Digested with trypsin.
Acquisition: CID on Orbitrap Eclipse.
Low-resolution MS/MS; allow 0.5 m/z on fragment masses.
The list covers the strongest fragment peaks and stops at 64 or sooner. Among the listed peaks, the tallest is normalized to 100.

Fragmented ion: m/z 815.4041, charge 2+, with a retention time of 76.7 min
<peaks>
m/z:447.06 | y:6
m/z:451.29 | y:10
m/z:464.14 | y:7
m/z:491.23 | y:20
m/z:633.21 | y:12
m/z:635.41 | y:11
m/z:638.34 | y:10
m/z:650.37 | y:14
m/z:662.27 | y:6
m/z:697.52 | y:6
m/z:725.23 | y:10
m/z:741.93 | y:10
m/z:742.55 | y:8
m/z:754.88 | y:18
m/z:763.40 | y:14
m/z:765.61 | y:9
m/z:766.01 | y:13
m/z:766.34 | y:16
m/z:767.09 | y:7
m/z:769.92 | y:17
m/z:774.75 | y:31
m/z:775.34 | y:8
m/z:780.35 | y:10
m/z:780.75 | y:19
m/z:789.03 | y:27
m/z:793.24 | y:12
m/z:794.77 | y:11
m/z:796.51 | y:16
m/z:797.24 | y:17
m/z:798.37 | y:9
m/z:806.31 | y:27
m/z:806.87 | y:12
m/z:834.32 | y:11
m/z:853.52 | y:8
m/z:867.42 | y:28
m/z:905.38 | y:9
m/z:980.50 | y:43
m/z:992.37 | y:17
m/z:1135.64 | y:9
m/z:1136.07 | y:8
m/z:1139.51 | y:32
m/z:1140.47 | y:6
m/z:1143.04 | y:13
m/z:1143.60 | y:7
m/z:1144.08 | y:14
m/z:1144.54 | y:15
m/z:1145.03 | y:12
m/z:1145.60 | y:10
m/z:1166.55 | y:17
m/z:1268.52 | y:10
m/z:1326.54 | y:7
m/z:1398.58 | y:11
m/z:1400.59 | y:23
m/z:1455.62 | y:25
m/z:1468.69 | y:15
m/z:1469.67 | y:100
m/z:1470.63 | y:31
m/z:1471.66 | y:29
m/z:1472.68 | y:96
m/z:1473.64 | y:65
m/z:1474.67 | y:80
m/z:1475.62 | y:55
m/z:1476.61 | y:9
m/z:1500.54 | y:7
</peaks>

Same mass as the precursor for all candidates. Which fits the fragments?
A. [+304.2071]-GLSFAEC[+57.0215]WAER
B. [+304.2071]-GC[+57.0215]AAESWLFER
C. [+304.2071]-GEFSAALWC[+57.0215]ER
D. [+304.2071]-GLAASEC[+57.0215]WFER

C, namely [+304.2071]-GEFSAALWC[+57.0215]ER.

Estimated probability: 99%
Fragment matches: 464.14 y3 | 650.37 y4 | 763.40 y5 | 834.32 y6 | 905.38 y7 | 992.37 y8 | 1139.51 y9 | 1268.52 y10 | 491.23 b2 | 638.34 b3 | 725.23 b4 | 796.51 b5 | 867.42 b6 | 980.50 b7 | 1166.55 b8 | 1326.54 b9 | 1455.62 b10 | 447.06 y3-NH3 | 633.21 y4-NH3 | 697.52 a4 | 806.31 parent-H2O^2 | 1140.47 y9+i